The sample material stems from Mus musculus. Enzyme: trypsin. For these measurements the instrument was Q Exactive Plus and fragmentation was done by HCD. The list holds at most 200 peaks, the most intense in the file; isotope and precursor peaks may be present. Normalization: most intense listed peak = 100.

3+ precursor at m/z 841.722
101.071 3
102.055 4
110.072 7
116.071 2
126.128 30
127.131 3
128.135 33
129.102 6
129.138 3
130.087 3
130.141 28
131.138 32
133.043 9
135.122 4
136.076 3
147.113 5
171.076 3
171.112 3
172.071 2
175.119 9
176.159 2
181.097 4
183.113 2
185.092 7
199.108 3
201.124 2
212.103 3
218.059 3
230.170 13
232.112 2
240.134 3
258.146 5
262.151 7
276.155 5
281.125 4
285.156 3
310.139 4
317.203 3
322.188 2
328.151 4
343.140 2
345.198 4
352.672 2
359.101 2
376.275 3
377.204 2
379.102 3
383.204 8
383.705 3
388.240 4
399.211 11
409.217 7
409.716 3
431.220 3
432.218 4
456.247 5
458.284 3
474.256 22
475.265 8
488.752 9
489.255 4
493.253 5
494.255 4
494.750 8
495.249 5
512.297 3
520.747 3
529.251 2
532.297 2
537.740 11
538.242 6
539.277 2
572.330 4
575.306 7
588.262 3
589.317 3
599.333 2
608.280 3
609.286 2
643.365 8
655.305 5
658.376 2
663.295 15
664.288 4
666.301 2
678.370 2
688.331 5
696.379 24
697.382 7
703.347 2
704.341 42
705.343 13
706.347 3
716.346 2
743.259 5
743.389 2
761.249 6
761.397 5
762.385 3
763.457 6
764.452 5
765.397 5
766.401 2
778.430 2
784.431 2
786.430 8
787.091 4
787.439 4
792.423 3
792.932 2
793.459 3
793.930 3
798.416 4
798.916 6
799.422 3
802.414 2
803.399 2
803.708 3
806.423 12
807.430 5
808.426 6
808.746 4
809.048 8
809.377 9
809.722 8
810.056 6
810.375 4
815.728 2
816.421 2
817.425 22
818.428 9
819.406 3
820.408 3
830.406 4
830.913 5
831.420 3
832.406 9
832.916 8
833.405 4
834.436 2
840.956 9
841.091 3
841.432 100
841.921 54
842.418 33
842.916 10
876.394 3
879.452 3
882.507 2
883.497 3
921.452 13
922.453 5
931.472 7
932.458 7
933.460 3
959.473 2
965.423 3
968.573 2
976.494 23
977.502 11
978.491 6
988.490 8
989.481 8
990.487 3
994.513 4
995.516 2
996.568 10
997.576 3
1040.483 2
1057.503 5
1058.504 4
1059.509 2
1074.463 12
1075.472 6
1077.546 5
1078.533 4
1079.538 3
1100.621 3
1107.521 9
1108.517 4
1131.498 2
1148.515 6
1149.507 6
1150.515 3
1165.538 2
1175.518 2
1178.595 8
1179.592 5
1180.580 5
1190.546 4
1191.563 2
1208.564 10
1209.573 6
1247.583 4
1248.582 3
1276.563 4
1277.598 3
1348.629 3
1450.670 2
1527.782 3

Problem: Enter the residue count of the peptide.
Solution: Its length is 22 residues.

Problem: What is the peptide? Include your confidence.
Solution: (tmt)-SASGGDLNGC(cam)VTTPNS(ph)PSLHSR - 0.99

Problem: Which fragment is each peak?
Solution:
110.07	Imm-H
126.13	reporter ion
127.13	reporter ion
128.14	reporter ion
129.14	reporter ion
130.14	reporter ion
131.14	reporter ion
133.04	Imm-C(cam)
175.12	y1+
230.17	cleaved tag
262.15	y2+
285.16	int LNG
317.20	b1+
379.10	int PNS(ph)
383.20	y7-H3PO4++
383.71	y7-H3PO4++ isotope
388.24	b2+
399.21	y3+
488.75	y9-H3PO4++
489.26	y9-H3PO4++ isotope
512.30	y4+
532.30	b4+
537.74	y9++
538.24	y9++ isotope
539.28	y10-H3PO4++
588.26	y10++
589.32	b5+
599.33	y5+
678.37	y6-H2O+
688.33	y12++
696.38	y6+
697.38	y6+ isotope
704.34	b6+
705.34	b6+ isotope
706.35	b6+ 2nd isotope
765.40	y7-H3PO4+
766.40	y7-H3PO4+ isotope
817.43	b7+
818.43	b7+ isotope
879.45	y8-H3PO4+
931.47	b8+
976.49	y9-H3PO4+
977.50	y9-H3PO4+ isotope
988.49	b9+
1074.46	y9+
1075.47	y9+ isotope
1077.55	y10-H3PO4+
1131.50	b20++
1148.52	b10+
1175.52	y10+
1178.60	y11-H3PO4+
1179.59	y11-H3PO4+ isotope
1247.58	b11+
1248.58	b11+ isotope
1276.56	y11+
1348.63	b12+